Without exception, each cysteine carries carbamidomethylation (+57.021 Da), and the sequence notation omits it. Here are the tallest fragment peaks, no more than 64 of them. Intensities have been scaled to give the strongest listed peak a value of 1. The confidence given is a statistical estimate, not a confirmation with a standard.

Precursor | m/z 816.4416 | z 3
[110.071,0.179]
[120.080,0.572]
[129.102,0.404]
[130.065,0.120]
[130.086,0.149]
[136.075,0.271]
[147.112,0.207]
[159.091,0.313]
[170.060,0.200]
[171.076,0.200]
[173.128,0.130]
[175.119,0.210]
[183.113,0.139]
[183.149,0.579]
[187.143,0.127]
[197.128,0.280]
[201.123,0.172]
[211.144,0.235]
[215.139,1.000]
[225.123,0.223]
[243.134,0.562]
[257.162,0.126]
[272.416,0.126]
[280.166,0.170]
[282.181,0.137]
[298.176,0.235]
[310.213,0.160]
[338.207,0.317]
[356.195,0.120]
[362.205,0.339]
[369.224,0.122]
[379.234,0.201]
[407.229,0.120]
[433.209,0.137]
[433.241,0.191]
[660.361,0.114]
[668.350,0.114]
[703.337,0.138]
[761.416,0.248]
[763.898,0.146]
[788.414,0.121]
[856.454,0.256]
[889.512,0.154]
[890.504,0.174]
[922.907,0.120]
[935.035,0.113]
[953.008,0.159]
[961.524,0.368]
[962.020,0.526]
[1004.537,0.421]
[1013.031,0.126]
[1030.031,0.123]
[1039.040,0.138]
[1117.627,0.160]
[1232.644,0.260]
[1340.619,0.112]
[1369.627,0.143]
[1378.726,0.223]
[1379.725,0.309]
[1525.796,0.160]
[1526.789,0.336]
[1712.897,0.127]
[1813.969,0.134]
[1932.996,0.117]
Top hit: (-18.01)-ELISTPISVFFNIDKTNIASQK (30%)
Identified fragments:
[110.071,0.179] ?
[120.080,0.572] F immonium
[129.102,0.404] y1-H2O
[130.065,0.120] ?
[130.086,0.149] y1-NH3
[136.075,0.271] ?
[147.112,0.207] y1
[159.091,0.313] ?
[170.060,0.200] ?
[171.076,0.200] ?
[173.128,0.130] ?
[175.119,0.210] ?
[183.113,0.139] ?
[183.149,0.579] ?
[187.143,0.127] ?
[197.128,0.280] a2
[201.123,0.172] ?
[211.144,0.235] ?
[215.139,1.000] ?
[225.123,0.223] b2
[243.134,0.562] ?
[257.162,0.126] y2-H2O
[272.416,0.126] ?
[280.166,0.170] internal-PIS-H2O
[282.181,0.137] ?
[298.176,0.235] internal-PIS
[310.213,0.160] a3
[338.207,0.317] b3
[356.195,0.120] ?
[362.205,0.339] y3
[369.224,0.122] ?
[379.234,0.201] ?
[407.229,0.120] b4-H2O
[433.209,0.137] ?
[433.241,0.191] y4
[660.361,0.114] y6
[668.350,0.114] ?
[703.337,0.138] ?
[761.416,0.248] y7
[763.898,0.146] ?
[788.414,0.121] ?
[856.454,0.256] y15^2
[889.512,0.154] y8
[890.504,0.174] ?
[922.907,0.120] ?
[935.035,0.113] ?
[953.008,0.159] y17-NH3^2
[961.524,0.368] y17^2
[962.020,0.526] y17^2 13C
[1004.537,0.421] y9
[1013.031,0.126] ?
[1030.031,0.123] ?
[1039.040,0.138] ?
[1117.627,0.160] y10
[1232.644,0.260] ?
[1340.619,0.112] ?
[1369.627,0.143] ?
[1378.726,0.223] y12
[1379.725,0.309] y12 13C
[1525.796,0.160] y13
[1526.789,0.336] ?
[1712.897,0.127] ?
[1813.969,0.134] ?
[1932.996,0.117] ?

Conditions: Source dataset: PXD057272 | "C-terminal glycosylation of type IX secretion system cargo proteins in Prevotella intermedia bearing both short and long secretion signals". Taxon: Prevotella intermedia ATCC 25611 = DSM 20706. Conditions of this sample: strain: ATCC 25611; medium: brain-heart infusion and tryptic soy broth with hemin, vitamin K and cysteine; time: 24 h growth. Proteins were cut into peptides with trypsin. MS instrument: Orbitrap Fusion Lumos.